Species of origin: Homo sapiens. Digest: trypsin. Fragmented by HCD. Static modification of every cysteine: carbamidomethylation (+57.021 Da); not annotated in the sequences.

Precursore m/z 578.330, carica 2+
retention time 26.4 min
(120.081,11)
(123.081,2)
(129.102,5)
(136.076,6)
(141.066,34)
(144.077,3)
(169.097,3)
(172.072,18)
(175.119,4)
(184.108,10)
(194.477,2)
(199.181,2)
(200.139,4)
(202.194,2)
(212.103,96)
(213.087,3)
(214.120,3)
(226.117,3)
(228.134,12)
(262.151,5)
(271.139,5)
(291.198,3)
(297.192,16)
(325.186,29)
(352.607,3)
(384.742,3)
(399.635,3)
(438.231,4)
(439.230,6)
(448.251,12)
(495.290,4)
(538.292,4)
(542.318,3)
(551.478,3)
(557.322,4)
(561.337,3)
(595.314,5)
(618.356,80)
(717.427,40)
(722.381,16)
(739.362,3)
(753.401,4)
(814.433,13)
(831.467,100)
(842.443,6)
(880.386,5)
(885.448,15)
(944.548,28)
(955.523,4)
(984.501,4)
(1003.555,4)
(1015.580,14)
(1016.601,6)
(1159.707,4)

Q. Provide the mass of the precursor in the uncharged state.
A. 1154.645 Da; that is (m/z − 1.00728) times 2.

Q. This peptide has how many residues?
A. Peptide length = 11 residues.

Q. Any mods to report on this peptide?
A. Yes, specifically carbamylation on the N-terminus.

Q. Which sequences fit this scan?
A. [Carbamyl]-PAINVGLSVSR
Match probability: 99%
Close rivals: none close

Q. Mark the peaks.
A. 141.066: b1, 175.119: y1, 184.108: a2, 200.139: internal-IN-CO, 212.103: b2, 214.120: internal-NV, 228.134: internal-IN, 262.151: y2, 271.139: internal-NVG, 297.192: a3, 325.186: b3, 439.230: b4, 448.251: y4, 538.292: b5, 561.337: y5, 595.314: b6, 618.356: y6, 717.427: y7, 814.433: y8-NH3, 831.467: y8, 944.548: y9, 1015.580: y10

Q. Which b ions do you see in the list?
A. b1, b2, b3, b4, b5 and b6.

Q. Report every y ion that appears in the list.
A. y1, y2, y4, y5, y6, y7, y8, y9 and y10.